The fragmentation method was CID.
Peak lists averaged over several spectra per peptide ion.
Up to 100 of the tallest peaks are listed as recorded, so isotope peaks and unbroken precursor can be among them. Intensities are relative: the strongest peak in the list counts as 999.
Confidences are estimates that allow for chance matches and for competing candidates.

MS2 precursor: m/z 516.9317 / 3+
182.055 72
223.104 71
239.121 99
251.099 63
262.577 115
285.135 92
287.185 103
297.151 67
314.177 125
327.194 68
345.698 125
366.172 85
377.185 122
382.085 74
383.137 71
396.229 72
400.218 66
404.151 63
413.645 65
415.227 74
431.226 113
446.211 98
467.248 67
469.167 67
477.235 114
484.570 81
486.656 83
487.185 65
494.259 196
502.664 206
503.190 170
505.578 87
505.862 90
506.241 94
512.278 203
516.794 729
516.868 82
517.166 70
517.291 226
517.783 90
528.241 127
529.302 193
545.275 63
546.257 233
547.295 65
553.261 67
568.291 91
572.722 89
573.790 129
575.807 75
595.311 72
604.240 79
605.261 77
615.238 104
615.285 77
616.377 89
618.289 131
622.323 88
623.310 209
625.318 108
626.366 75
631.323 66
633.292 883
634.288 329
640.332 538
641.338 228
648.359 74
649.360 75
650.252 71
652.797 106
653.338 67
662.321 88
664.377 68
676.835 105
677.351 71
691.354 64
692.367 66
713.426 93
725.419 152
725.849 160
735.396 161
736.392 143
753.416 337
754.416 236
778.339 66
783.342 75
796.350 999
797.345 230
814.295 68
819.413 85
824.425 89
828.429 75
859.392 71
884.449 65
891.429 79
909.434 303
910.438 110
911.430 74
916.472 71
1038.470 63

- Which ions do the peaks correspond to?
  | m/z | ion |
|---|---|
| 431.226 | y3 +HFK |
| 546.257 | y4 +N[+0.9840] |
| 633.292 | y5 +S |
| 796.350 | y6 +Y |
| 909.434 | y7 +L |
| 618.289 | y10 2+ +PTQ |
| 314.177 | b3 +KGQ |
| 512.278 | b5 +PT |
| 640.332 | b6 +Q |
| 753.416 | b7 +L |
| 916.472 | b8 +Y |
| 528.241 | y4-H2O |
| 615.285 | y5-H2O |
| 778.339 | y6-H2O |
| 891.429 | y7-H2O |
| 446.211 | y7-H2O 2+ |
| 297.151 | b3-NH3 |
| 494.259 | b5-H2O |
| 622.323 | b6-H2O |
| 623.310 | b6-NH3 |
| 735.396 | b7-H2O |
| 725.419 | a7 |
| 223.104 | int YS-CO |
| 251.099 | int YS |
| 285.135 | int HF |
| 487.185 | int SN[+0.9840]HF |
| 634.288 | y5 M+1 |
| 641.338 | b6 M+1 |
| 736.392 | b7-H2O M+1 |
| 754.416 | b7 M+1 |
| 797.345 | y6 M+1 |
| 910.438 | y7 M+1 |
| 911.430 | y7 M+2 |

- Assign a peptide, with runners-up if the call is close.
    KGQPTQLYSN[+0.9840]HFK | 99%